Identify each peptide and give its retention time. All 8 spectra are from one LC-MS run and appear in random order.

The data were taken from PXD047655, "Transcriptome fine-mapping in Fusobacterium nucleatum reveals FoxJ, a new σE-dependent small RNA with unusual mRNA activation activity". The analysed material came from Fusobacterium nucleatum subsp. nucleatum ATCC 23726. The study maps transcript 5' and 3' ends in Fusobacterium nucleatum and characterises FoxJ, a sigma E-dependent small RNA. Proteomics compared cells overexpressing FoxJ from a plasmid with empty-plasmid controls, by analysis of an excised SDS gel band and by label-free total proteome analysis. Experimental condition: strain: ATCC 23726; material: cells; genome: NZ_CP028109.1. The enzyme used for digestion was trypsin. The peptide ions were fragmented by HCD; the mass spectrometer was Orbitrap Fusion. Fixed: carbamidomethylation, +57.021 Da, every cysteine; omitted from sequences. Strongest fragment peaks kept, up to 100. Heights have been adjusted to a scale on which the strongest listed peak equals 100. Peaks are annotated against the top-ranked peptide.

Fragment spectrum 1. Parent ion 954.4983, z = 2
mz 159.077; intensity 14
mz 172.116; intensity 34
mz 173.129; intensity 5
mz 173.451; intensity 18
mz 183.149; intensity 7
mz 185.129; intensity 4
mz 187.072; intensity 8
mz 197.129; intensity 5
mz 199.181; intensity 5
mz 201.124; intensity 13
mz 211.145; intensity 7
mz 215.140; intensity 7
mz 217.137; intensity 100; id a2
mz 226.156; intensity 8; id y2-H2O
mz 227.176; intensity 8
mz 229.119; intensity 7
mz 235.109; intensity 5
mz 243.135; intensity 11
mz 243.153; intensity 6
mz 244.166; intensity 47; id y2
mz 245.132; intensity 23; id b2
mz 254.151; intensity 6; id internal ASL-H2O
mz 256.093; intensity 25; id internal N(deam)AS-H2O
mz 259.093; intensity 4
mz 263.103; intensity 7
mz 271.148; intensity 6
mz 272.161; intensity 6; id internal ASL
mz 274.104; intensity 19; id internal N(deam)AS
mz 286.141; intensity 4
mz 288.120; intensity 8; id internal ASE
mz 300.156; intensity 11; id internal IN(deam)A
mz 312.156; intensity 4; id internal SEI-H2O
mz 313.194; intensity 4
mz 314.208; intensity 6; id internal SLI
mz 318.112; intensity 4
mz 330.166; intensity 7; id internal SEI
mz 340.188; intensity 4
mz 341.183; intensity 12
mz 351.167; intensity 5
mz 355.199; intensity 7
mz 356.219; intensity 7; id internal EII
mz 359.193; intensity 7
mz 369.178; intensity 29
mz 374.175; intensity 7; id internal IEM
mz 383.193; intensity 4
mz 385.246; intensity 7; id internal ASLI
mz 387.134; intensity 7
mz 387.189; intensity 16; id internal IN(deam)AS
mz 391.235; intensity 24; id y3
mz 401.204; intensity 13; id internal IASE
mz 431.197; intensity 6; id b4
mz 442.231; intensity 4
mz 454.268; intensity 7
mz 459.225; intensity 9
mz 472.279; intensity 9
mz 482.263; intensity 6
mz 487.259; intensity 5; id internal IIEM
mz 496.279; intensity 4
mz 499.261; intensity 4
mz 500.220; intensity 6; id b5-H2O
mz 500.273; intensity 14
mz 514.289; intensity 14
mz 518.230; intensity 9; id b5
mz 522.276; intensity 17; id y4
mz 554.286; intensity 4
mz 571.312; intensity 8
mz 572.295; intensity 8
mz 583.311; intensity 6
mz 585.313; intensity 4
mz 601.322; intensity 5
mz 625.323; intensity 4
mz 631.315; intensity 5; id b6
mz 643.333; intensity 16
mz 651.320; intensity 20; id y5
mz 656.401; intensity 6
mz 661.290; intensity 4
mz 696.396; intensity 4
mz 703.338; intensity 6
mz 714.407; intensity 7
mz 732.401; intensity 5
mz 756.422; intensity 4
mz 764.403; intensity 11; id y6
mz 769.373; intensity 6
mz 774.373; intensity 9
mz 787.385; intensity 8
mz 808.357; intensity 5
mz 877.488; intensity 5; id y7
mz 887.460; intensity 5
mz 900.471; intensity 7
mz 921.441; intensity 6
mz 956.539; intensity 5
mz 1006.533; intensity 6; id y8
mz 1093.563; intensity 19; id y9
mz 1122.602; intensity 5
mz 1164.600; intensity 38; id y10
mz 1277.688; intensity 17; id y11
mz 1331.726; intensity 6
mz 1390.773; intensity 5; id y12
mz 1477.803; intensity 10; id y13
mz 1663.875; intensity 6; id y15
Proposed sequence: MIN(deam)ASLIASEIIEMFPK
Estimated probability: 0.98
Runners-up: -
Retention time: 134.0 min

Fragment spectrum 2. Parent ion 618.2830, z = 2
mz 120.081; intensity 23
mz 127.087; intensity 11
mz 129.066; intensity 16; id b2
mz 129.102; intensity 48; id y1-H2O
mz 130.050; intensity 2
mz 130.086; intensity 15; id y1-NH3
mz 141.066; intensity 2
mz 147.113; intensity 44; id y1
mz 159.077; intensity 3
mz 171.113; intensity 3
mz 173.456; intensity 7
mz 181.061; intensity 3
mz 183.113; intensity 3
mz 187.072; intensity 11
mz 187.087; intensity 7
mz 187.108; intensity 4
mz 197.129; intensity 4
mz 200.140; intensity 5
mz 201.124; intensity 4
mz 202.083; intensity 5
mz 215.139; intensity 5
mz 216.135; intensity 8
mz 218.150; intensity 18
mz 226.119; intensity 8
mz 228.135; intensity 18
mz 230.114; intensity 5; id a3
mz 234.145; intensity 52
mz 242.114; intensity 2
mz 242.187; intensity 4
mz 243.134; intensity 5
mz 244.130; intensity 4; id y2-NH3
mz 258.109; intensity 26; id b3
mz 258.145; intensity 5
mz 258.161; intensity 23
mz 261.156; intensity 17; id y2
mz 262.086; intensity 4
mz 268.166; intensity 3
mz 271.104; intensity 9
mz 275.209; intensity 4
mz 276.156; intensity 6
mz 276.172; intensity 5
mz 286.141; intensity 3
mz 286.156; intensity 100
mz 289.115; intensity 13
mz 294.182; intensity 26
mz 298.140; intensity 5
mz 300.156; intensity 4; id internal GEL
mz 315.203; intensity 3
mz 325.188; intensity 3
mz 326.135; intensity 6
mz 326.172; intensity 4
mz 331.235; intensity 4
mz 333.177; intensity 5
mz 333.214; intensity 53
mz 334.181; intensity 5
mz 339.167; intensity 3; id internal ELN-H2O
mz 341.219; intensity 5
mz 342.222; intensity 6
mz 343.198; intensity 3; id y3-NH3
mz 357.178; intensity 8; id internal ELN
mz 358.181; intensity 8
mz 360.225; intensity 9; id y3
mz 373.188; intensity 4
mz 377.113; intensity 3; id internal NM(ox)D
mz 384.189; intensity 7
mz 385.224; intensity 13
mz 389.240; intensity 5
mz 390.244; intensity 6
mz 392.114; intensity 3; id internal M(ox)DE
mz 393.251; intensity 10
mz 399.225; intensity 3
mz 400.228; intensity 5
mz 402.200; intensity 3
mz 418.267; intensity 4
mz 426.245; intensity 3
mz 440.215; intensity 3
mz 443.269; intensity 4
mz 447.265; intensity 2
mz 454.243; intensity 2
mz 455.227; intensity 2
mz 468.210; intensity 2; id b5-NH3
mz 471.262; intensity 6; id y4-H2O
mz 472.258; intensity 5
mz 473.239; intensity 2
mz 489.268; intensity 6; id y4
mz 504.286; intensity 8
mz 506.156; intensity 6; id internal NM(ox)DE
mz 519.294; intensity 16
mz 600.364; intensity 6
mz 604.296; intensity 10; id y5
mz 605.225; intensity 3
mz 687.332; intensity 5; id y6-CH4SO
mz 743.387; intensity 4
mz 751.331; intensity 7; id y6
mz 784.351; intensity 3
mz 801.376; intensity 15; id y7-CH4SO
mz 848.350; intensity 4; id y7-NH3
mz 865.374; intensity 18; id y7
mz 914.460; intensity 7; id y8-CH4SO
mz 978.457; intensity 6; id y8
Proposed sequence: AGELNM(ox)DEVNK
Estimated probability: 0.99
Runners-up: -
Retention time: 36.6 min

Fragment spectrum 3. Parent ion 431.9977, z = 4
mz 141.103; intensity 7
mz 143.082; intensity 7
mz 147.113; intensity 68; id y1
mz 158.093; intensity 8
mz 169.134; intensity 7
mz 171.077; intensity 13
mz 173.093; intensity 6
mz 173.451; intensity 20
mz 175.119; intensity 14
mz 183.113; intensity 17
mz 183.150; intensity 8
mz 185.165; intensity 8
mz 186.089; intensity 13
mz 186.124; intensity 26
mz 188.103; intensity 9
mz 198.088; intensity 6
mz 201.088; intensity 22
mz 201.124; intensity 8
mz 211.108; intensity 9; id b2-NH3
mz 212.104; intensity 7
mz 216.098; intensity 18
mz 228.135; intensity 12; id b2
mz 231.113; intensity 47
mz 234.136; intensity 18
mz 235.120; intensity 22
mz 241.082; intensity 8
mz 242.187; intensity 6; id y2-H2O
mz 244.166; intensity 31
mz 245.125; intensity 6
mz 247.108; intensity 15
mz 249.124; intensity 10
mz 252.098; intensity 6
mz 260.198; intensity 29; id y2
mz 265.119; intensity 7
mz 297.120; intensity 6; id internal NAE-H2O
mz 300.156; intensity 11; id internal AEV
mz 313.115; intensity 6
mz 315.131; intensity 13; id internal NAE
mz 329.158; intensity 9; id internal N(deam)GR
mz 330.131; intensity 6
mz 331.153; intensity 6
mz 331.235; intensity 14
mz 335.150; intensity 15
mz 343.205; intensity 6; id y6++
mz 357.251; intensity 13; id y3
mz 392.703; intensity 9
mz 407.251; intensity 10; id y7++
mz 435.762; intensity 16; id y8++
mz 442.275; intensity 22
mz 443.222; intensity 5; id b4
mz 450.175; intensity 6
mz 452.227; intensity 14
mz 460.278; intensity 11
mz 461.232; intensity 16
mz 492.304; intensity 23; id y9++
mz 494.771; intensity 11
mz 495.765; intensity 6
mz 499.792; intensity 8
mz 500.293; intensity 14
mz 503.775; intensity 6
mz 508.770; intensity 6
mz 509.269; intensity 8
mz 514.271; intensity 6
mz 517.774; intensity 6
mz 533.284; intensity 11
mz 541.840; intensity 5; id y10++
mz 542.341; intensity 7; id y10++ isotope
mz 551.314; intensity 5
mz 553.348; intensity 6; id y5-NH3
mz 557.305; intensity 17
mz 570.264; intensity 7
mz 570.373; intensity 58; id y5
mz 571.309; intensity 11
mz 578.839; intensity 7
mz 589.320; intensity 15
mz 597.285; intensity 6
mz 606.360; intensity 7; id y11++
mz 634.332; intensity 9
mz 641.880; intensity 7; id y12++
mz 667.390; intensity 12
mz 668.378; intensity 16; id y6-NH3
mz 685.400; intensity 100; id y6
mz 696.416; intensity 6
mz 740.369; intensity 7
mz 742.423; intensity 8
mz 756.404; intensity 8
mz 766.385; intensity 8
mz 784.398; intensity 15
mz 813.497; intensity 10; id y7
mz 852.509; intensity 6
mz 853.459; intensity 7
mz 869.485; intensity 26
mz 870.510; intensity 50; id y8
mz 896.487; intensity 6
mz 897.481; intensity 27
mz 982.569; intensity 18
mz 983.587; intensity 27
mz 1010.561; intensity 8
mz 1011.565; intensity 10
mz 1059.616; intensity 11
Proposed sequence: INTNAEVLGKN(deam)GRPIK
Estimated probability: 0.99
Runners-up: -
Retention time: 51.0 min

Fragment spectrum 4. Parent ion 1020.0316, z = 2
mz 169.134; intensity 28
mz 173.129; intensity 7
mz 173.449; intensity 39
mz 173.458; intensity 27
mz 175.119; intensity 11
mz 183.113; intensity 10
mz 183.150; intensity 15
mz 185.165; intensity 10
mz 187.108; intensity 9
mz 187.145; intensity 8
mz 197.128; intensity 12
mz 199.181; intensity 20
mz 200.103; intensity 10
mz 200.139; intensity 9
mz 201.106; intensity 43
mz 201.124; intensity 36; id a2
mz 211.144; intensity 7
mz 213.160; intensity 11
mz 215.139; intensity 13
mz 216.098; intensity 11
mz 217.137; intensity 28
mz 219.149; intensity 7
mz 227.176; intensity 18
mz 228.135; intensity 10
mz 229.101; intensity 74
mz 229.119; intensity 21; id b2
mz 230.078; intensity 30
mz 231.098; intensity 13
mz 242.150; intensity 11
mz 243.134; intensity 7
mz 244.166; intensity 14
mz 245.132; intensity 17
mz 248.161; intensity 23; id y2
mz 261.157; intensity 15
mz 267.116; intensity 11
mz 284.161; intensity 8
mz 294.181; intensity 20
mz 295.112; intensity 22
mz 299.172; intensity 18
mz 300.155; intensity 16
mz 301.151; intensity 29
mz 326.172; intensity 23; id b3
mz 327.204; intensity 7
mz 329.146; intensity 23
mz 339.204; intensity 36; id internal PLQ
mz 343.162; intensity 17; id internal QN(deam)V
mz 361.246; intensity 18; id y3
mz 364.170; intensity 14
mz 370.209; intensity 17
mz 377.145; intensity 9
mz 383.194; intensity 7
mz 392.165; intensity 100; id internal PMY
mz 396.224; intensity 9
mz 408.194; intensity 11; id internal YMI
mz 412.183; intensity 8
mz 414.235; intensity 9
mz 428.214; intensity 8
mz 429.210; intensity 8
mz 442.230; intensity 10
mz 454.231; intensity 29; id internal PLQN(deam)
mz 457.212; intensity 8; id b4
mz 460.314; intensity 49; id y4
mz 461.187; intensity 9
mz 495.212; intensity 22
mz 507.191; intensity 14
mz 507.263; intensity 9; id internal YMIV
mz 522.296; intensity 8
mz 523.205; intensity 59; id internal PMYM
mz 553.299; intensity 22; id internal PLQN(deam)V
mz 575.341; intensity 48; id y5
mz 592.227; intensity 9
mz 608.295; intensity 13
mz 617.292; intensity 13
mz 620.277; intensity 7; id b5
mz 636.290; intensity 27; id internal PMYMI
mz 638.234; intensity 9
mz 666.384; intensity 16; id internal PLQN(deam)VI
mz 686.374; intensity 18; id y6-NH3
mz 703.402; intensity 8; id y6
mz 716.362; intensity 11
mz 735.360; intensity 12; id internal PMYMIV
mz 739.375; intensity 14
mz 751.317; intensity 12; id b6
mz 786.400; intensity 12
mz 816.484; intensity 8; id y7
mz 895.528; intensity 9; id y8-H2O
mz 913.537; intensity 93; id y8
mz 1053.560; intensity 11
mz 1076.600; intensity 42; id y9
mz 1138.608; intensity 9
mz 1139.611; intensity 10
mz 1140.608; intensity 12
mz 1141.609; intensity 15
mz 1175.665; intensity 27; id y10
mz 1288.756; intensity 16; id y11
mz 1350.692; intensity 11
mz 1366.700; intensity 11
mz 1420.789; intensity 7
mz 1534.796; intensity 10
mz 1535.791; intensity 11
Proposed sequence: DIPMYMIVYPLQN(deam)VITK
Estimated probability: 0.99
Runners-up: -
Retention time: 129.3 min

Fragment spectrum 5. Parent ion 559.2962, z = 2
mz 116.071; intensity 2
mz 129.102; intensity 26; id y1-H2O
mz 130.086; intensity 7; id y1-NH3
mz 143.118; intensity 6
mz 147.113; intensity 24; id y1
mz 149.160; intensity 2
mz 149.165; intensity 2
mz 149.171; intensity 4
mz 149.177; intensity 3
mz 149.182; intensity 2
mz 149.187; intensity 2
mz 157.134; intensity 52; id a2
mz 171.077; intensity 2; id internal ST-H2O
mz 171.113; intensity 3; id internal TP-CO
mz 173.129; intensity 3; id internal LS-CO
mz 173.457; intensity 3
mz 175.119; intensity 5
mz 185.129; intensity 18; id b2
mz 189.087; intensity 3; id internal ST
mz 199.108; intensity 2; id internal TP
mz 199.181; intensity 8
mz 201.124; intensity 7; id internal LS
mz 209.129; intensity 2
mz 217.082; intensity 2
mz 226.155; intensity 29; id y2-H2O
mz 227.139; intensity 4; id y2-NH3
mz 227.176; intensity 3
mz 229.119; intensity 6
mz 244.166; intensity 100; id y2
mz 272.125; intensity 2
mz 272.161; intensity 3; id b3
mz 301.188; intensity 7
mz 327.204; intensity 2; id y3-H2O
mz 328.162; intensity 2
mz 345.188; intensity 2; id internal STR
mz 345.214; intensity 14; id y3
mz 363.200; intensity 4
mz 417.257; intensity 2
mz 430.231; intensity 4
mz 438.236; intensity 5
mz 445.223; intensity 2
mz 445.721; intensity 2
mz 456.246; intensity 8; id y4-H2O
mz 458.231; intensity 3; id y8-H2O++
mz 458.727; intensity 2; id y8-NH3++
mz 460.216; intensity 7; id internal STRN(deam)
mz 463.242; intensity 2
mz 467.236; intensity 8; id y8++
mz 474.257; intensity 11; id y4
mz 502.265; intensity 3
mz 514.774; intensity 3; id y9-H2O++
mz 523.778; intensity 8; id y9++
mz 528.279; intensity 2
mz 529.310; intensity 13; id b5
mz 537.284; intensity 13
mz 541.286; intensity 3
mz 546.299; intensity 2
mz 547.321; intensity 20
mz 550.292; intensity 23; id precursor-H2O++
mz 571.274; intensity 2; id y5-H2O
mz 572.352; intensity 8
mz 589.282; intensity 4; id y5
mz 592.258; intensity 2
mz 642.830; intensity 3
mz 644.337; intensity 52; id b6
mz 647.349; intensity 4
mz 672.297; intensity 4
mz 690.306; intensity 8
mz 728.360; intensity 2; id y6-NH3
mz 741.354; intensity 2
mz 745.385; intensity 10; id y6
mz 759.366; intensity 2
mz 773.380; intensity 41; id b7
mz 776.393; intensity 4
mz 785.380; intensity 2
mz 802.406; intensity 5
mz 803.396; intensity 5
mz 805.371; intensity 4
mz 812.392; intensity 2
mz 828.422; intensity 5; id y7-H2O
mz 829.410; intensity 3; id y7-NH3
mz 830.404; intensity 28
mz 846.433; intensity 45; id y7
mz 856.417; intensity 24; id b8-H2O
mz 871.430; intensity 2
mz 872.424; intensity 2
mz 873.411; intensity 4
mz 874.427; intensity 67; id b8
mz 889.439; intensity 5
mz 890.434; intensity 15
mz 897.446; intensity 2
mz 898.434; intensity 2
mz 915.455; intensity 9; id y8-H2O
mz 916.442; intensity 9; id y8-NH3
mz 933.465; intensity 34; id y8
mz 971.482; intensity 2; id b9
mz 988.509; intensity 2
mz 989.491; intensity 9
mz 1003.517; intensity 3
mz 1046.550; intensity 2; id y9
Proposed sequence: ALSTRN(deam)ETPK
Estimated probability: 0.99
Runners-up: -
Retention time: 27.5 min

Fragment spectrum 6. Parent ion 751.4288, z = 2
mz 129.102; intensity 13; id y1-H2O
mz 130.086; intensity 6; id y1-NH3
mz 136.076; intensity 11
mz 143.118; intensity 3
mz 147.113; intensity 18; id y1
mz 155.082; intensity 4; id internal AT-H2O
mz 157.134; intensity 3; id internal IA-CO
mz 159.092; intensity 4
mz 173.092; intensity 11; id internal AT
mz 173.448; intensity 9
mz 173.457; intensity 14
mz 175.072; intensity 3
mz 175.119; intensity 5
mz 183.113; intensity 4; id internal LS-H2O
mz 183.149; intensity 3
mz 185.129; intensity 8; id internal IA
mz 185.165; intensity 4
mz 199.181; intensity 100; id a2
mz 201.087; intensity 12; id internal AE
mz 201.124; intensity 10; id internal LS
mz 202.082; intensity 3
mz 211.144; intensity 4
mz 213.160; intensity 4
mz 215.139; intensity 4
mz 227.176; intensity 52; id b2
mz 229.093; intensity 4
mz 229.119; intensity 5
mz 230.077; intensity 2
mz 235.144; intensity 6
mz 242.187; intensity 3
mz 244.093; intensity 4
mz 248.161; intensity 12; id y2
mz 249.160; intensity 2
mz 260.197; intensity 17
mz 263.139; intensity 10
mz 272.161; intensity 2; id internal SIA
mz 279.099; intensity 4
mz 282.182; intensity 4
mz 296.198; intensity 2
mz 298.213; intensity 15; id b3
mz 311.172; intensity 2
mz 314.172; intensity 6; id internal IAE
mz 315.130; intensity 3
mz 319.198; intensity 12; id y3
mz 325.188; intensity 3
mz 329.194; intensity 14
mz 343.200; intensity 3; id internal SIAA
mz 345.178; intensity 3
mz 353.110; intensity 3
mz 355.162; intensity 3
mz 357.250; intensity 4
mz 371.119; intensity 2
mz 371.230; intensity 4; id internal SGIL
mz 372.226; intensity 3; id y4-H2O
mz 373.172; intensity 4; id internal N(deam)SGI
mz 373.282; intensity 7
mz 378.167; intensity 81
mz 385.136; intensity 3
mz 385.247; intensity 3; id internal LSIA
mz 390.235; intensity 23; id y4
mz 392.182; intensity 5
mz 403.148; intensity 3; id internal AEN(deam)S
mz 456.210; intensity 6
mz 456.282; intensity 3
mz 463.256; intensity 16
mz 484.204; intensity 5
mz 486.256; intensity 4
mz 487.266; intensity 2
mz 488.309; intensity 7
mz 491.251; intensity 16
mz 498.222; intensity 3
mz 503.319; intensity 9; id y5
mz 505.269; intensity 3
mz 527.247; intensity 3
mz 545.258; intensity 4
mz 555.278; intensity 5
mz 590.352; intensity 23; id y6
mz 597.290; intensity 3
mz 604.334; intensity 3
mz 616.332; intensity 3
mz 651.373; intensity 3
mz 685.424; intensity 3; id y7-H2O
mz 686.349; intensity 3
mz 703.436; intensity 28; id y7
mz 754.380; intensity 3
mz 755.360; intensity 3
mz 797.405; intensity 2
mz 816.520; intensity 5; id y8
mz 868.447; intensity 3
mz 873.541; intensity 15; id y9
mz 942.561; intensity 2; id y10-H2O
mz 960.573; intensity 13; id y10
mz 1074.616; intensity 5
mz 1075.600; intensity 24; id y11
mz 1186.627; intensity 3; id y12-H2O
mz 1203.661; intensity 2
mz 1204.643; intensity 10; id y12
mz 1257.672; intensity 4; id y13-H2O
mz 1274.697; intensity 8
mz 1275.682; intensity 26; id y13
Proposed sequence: IIAEN(deam)SGILSIAATK
Estimated probability: 0.98
Runners-up: -
Retention time: 89.7 min

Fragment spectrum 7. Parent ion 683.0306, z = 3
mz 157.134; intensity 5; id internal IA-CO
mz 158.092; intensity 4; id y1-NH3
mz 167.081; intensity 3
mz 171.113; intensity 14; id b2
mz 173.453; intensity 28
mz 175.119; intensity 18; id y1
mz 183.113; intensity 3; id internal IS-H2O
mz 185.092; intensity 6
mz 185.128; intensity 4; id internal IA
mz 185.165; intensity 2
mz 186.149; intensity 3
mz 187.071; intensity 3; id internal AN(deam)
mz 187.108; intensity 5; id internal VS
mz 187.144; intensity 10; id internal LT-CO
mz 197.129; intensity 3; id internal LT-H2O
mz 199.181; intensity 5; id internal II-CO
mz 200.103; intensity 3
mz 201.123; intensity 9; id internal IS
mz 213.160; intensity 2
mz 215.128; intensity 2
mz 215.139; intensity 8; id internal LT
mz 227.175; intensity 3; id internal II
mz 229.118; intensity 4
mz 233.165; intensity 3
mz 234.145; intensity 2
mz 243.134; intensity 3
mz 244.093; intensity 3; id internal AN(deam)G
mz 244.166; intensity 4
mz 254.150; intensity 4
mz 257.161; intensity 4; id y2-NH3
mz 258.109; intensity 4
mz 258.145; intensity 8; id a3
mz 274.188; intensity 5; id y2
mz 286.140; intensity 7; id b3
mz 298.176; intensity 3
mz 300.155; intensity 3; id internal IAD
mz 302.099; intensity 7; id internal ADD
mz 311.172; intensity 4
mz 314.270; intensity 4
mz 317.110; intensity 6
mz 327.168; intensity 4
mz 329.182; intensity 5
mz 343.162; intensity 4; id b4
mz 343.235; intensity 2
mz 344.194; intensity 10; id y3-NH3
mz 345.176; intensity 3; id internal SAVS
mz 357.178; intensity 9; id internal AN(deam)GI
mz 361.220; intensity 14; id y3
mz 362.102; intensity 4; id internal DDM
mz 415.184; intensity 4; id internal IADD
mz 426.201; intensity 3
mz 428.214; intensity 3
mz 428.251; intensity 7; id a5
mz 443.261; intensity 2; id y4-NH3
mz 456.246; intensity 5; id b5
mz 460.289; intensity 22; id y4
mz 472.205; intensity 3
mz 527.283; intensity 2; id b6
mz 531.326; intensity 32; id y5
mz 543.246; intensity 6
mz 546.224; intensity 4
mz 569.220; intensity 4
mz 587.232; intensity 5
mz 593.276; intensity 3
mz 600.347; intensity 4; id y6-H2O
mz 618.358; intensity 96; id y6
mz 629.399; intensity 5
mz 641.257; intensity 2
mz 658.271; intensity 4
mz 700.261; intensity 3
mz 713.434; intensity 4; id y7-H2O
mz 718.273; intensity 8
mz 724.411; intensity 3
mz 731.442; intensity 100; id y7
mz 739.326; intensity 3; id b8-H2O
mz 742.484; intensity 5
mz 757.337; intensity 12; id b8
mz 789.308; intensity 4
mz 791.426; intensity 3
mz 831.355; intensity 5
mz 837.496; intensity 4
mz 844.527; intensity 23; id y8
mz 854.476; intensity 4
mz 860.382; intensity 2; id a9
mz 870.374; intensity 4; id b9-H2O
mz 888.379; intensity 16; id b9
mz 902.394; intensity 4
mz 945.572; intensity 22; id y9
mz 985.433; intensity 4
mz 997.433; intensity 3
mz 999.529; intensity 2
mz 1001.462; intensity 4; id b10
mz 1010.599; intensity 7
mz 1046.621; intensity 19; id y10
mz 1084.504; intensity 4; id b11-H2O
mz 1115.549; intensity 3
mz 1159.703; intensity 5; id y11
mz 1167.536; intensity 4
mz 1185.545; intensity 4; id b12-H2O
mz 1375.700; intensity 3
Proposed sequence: VAN(deam)GIADDMLTTIISAVSVR
Estimated probability: 0.85
Runners-up: VAN(deam)GIADDMLTTILSAVSVR (confidence 0.10)
Leucine and isoleucine cannot be told apart here.
Retention time: 133.1 min

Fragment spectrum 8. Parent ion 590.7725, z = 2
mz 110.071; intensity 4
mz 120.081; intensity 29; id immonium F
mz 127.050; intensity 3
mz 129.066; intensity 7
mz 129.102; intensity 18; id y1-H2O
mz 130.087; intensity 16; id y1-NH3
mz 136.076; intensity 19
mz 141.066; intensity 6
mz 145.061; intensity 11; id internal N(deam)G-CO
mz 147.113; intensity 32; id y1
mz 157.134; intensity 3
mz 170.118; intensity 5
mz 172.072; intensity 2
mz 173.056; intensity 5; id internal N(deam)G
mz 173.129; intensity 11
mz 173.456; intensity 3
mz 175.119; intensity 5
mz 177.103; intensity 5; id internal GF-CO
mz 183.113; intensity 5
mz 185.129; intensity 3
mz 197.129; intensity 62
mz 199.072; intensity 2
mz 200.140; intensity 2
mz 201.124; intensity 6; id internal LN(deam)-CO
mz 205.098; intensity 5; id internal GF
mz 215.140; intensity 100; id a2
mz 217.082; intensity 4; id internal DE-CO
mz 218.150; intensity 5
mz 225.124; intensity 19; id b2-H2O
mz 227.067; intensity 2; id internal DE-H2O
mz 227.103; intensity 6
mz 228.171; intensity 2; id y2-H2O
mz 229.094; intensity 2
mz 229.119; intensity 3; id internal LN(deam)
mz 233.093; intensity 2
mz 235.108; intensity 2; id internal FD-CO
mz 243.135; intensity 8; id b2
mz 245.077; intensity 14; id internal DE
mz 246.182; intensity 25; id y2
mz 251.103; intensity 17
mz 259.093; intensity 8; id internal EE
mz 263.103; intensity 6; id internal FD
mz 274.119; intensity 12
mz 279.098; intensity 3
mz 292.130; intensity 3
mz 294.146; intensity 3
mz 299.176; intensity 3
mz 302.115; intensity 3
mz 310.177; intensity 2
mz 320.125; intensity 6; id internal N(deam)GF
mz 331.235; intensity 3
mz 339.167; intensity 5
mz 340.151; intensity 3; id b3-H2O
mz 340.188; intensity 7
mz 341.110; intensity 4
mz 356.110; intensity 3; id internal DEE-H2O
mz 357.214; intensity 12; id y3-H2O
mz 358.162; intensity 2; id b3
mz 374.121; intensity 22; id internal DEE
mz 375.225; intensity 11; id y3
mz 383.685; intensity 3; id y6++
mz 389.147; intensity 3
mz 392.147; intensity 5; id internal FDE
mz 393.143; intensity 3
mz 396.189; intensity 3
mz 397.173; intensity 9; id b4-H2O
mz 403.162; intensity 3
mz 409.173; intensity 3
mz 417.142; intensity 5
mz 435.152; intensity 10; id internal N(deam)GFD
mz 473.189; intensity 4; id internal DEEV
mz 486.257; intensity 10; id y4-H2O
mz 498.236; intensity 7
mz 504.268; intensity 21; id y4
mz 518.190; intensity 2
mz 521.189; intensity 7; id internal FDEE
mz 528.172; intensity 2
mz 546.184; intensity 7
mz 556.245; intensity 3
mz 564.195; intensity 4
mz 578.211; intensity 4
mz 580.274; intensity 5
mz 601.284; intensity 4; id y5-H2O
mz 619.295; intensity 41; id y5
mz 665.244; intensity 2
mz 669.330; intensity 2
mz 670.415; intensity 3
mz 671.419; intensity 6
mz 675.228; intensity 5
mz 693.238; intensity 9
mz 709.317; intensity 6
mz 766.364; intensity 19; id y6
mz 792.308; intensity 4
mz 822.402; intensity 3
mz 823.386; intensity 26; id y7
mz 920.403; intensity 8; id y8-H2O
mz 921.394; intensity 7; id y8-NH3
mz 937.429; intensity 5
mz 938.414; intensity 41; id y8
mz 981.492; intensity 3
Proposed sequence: ELN(deam)GFDEEVK
Estimated probability: 0.99
Runners-up: -
Retention time: 61.5 min